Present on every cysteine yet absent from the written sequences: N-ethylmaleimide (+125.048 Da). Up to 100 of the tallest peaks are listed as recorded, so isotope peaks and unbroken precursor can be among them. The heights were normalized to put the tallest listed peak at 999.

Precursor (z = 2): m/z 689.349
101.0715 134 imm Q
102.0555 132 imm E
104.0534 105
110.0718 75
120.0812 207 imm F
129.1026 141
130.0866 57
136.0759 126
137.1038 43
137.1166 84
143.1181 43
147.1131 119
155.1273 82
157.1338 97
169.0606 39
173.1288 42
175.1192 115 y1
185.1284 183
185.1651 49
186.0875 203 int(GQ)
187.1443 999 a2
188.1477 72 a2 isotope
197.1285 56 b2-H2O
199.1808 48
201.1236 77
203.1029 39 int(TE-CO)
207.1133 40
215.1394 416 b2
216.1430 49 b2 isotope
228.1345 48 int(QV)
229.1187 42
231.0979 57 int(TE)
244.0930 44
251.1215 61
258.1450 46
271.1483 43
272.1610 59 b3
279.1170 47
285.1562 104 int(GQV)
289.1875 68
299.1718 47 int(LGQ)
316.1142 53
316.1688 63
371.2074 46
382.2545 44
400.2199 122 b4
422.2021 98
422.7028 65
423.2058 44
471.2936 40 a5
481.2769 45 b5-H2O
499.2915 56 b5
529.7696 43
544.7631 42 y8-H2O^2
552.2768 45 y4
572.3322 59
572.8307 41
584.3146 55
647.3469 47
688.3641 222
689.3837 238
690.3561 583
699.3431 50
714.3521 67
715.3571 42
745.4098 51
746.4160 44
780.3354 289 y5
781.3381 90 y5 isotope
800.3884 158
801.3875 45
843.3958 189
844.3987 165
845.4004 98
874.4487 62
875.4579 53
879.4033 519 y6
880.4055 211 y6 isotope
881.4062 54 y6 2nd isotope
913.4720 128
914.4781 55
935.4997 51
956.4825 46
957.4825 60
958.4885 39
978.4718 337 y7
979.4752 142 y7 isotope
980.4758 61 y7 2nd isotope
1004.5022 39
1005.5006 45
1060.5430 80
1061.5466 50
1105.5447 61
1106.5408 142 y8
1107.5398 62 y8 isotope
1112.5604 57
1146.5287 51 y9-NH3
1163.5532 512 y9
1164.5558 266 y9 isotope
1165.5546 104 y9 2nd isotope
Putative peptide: TLGQVVCFTER
P(correct): 99%
Modifications: only the fixed ones | Calculated monoisotopic mass: 1376.6758 Da | Explained intensity: 53% | Bonds covered: 7 of 10 | Measured neutral mass: 1376.683 Da | Order taken from the database: T1-L2, F8-E10

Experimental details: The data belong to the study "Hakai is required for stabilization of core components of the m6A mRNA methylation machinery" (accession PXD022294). This sample is of Drosophila melanogaster origin. Recorded for this sample: strain: S2R+; material: cells; silac mix: Hakai knockdown (heavy) vs lacZ control knockdown (light), forward. Proteolytic enzyme: trypsin. Which instrument and fragmentation? Q Exactive Plus and HCD.